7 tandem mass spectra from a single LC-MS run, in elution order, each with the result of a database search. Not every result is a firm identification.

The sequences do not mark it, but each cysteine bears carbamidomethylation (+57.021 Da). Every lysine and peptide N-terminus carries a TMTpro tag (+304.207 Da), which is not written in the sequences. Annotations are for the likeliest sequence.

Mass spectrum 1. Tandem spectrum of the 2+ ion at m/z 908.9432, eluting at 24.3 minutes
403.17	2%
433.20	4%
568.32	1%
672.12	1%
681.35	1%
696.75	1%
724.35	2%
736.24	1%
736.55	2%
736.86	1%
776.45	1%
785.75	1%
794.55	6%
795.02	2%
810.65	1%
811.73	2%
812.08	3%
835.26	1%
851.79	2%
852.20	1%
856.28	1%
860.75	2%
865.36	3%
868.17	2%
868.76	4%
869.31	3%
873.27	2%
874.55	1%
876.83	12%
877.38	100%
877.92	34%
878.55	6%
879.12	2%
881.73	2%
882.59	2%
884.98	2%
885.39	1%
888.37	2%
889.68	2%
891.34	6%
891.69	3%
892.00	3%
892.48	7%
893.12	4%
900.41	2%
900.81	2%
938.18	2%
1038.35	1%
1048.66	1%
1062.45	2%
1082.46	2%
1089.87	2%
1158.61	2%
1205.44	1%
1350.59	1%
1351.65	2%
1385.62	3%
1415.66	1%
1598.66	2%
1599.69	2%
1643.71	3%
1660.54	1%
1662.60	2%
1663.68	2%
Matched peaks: 403.17: y3; 433.20: b1; 724.35: b3; 892.48: y8
Putative peptide: QYQGSGGVAM(+15.99)DVER - 0.90
Share of listed intensity explained: 5%; Observed mass: 1815.872 Da

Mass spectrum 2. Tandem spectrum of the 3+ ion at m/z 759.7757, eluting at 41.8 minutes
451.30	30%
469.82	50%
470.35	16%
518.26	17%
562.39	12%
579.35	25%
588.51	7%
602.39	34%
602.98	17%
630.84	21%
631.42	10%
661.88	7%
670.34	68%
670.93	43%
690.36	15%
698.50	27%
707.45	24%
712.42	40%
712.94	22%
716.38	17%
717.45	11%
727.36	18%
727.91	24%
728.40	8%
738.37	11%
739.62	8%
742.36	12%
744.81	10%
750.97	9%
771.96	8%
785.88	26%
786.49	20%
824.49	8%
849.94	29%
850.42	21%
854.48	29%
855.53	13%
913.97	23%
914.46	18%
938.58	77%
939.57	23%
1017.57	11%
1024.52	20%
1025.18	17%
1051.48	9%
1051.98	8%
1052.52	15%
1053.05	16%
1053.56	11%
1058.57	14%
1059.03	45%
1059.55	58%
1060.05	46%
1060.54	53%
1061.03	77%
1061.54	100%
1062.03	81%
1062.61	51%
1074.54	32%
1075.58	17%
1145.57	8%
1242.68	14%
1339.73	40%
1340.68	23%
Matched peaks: 451.30: y1; 469.82: b3++; 518.26: b4++; 579.35: y2; 602.39: b6++; 630.84: b7++; 670.34: y9++; 690.36: y3-NH3; 707.45: y3; 712.42: b8++; 727.36: y10++; 785.88: b9++; 824.49: b2; 849.94: b10++; 854.48: y4; 855.53: y4 isotope; 913.97: b11++; 938.58: b3; 939.57: b3 isotope; 1017.57: y5; 1074.54: y6; 1075.58: y6 isotope; 1145.57: y7; 1242.68: y8; 1339.73: y9; 1340.68: y9 isotope
Putative peptide: SKNPPAGYFQQK - 0.99
Share of listed intensity explained: 43%; Observed mass: 2276.305 Da

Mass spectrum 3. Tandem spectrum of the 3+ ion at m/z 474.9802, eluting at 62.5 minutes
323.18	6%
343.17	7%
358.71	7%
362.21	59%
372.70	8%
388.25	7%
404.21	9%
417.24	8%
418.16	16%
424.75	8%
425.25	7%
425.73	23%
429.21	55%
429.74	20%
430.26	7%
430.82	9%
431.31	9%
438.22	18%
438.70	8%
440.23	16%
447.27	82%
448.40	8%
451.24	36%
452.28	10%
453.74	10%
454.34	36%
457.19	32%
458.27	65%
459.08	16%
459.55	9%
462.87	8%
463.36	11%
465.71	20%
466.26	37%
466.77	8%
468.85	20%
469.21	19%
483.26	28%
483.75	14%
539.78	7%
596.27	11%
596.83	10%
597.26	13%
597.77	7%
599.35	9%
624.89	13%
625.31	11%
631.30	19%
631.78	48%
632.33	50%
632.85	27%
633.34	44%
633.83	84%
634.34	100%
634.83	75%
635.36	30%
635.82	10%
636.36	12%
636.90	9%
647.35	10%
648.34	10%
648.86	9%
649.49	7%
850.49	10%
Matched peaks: 418.16: b1; 458.27: y4; 459.08: y4 isotope; 469.21: prec-H2O+++; 539.78: b4++; 624.89: b6++; 850.49: b2
Putative peptide: LKDLLGR - 0.90
Share of listed intensity explained: 10%; Observed mass: 1421.919 Da

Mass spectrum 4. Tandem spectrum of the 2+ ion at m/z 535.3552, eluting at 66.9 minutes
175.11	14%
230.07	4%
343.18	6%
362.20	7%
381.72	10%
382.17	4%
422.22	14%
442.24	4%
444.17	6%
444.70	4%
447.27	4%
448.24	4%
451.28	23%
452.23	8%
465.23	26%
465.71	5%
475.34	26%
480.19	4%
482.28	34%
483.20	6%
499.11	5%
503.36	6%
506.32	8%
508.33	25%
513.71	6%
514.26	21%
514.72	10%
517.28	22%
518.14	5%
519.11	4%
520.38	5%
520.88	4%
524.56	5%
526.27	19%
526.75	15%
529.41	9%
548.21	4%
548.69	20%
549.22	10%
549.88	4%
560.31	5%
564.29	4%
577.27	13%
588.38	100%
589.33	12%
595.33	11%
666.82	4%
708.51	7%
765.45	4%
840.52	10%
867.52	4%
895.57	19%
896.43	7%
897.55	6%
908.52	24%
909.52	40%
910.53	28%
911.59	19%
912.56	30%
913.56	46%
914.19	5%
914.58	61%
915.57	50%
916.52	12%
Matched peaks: 175.11: y1; 362.20: b1; 447.27: a2; 465.23: y4-NH3; 475.34: b2; 482.28: y4; 483.20: y4 isotope; 526.27: prec-H2O++; 560.31: a3; 588.38: b3; 589.33: b3 isotope; 595.33: y5; 708.51: y6; 895.57: b6; 896.43: b6 isotope
Putative peptide: GLLPPLR - 0.45 or GILPPLR - 0.45
Observed mass: 1068.696 Da

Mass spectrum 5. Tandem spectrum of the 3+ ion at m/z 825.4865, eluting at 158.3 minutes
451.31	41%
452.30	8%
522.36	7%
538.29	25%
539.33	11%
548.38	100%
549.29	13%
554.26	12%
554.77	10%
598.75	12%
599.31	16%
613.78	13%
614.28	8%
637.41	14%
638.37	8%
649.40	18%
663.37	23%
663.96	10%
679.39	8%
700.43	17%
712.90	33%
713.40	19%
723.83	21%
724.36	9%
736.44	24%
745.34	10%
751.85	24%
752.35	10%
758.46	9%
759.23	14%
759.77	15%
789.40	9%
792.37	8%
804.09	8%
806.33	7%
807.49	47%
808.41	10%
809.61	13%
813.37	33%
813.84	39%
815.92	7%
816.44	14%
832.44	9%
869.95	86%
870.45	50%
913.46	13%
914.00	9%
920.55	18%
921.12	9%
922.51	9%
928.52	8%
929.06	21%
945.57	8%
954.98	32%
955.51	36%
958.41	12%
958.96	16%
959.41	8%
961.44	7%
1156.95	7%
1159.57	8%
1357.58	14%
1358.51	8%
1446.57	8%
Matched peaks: 451.31: y1; 452.30: y1 isotope; 548.38: y2; 549.29: y2 isotope; 613.78: b9++; 649.40: y3; 663.37: b10++; 712.90: b11++; 736.44: y4; 832.44: b5; 869.95: b13++; 913.46: b14++; 922.51: y5; 954.98: b15-H2O++
Putative peptide: EGLEVPLIAVVQWSTPK - 0.90
Share of listed intensity explained: 37%; Observed mass: 2473.438 Da

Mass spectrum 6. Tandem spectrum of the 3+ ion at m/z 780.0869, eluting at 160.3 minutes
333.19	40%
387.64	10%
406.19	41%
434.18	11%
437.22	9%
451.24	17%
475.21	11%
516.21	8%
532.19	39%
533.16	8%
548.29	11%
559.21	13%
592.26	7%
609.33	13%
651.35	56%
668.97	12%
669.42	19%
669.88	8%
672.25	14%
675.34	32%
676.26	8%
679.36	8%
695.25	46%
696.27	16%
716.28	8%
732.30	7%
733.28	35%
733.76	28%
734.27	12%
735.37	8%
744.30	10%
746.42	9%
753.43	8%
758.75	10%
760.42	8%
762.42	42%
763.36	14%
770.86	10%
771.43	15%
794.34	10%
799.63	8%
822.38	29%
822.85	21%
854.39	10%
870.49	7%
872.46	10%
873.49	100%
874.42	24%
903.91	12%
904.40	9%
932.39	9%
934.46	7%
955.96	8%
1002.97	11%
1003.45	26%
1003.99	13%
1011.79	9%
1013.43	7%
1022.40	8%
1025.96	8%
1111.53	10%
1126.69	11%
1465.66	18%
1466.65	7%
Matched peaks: 387.64: b4++; 437.22: b5++; 475.21: y3; 532.19: y4; 533.16: y4 isotope; 675.34: b3; 676.26: b3 isotope; 695.25: y5; 696.27: y5 isotope; 716.28: b10++; 733.28: y12++; 746.42: a4; 794.34: y6; 822.38: b12++; 873.49: b5; 874.42: b5 isotope; 903.91: b13++; 932.39: b14++; 1022.40: y8; 1025.96: b15++; 1465.66: y12; 1466.65: y12 isotope
Putative peptide: LEQVVPAFQDLVYGWNR - 0.90
Share of listed intensity explained: 43%; Observed mass: 2337.239 Da

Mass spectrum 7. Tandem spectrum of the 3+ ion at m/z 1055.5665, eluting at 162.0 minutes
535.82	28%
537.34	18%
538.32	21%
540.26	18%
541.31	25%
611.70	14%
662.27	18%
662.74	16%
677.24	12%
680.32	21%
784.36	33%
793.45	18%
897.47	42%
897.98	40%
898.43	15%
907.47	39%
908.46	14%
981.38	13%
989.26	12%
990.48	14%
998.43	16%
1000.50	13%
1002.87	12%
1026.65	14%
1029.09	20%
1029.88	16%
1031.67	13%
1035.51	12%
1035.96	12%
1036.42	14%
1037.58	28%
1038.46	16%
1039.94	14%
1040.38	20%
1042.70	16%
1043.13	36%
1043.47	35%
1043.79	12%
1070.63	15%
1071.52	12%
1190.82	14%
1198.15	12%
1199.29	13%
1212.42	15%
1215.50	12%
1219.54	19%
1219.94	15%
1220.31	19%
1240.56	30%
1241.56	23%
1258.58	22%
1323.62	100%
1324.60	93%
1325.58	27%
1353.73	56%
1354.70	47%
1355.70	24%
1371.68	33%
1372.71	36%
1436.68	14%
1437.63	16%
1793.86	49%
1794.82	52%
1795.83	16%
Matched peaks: 662.74: y12++; 680.32: b3; 784.36: y7; 793.45: b4; 897.47: y8 or y16++; 907.47: b5; 908.46: b5 isotope; 981.38: y9-NH3; 998.43: y9; 1070.63: b6; 1071.52: b6 isotope; 1219.54: b19++; 1240.56: b8-H2O; 1258.58: b8; 1323.62: y12; 1324.60: y12 isotope; 1353.73: b9-H2O; 1354.70: b9-H2O isotope; 1371.68: b9; 1436.68: y13; 1793.86: y16; 1794.82: y16 isotope
Putative peptide: FEVLNYTSIPIFLPEVTIGAHQTDR - 0.90
Share of listed intensity explained: 49%; Observed mass: 3163.678 Da

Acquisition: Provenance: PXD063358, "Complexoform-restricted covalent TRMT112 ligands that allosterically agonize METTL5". The specimen is from Homo sapiens. Chemical proteomic (activity-based protein profiling) study of bicyclopyrrolidine acrylamide stereoprobes to find proteins they engage stereoselectively in human cancer cells, leading to a TRMT112 ligand that acts only in the METTL5 complex. These runs are fractions of one TMT multiplex from protein-directed ABPP in Ramos cells pretreated with non-alkyne competitors or DMSO and then with stereomatched alkyne probes. The sample: strain: Ramos; material: cells; extract: streptavidin enrichment of probe-labelled proteins (protein-directed ABPP); method: TMT multiplex, MS3, Orbitrap; multiplexed conditions: DMSO or competitors FWG-1A, FWG-1B, FWG-2A, FWG-2B (50 µM, 3 h) followed by alkyne probes FWG-3A, FWG-3B, FWG-4A, FWG-4B (10 µM, 1 h); fraction: 10. For digestion, trypsin was used. Which fragmentation method? CID. MS2 resolution: low (0.5 m/z tolerance).